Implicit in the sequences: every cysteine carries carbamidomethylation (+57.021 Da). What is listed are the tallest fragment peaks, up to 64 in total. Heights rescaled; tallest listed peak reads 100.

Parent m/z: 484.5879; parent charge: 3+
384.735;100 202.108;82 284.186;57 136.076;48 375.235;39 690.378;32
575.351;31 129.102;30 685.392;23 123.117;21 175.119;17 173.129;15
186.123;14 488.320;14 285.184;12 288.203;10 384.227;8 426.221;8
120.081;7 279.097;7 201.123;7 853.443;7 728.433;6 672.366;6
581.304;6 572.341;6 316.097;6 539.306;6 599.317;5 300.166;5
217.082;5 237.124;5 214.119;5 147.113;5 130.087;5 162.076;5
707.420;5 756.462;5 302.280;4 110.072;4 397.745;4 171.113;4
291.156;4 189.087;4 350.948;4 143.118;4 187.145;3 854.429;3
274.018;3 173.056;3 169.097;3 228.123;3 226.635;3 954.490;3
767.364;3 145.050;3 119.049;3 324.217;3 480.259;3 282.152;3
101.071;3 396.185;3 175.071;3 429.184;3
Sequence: GKNPTTYDSLSIR, secure
PTMs: none
Formula: C62H102N18O22
Mass error: +0.2 ppm
Protein's organism: Ectocarpus siliculosus
Identified fragments: imm. Y (136.08) | b2-NH3+ (169.10) | y1+ (175.12) | b2+ (186.12) | y2+ (288.20) | b6-H2O++ (291.16) | b3+ (300.17) | y3+ (375.24) | b5-H2O+ (480.26) | y4+ (488.32) | y5+ (575.35) | b6-H2O+ (581.30) | b6+ (599.32) | y6-H2O+ (672.37) | y6+ (690.38) | y7+ (853.44) | y8+ (954.49)

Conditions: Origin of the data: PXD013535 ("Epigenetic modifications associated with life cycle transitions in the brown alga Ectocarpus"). Derived from Ectocarpus siliculosus. Peptides were generated by digestion with trypsin. Acquisition: HCD on Q Exactive HF-X.